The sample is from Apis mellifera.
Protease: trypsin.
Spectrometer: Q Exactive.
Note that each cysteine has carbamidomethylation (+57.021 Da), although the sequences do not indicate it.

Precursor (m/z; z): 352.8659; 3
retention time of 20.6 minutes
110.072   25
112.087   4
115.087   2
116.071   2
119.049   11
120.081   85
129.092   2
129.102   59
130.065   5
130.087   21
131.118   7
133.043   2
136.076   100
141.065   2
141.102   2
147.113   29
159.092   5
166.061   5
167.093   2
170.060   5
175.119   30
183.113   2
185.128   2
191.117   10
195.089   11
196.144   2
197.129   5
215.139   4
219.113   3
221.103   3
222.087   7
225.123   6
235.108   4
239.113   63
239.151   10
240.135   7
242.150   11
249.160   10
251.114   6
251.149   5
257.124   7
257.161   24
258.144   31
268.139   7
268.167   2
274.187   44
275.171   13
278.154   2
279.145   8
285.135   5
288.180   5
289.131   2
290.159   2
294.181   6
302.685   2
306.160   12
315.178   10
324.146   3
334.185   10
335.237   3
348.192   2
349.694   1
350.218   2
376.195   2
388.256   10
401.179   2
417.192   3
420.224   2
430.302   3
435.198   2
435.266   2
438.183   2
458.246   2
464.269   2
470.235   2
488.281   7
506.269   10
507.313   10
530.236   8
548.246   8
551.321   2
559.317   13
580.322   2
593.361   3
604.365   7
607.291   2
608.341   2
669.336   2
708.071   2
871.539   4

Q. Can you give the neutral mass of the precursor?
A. Take the m/z, subtract 1.00728, multiply what remains by 3, and you get 1055.576 Da.

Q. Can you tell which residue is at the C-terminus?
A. K, that is, lysine.

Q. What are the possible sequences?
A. THLPGYIQK
Assignment confidence: very high, 99%

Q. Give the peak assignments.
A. 147.11 y1 | 275.17 y2 | 388.26 y3 | 551.32 y4 | 608.34 y5 | 239.11 b2 | 506.27 b5 | 669.34 b6 | 129.10 y1-H2O | 130.09 y1-NH3 | 257.16 y2-H2O | 258.14 y2-NH3 | 221.10 b2-H2O | 334.19 b3-H2O | 268.17 LPG internal | 110.07 immonium H | 136.08 immonium Y

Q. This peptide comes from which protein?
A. Peroxiredoxin-5 (LOC552429, A0A7M7RAC3), residues 79 to 87.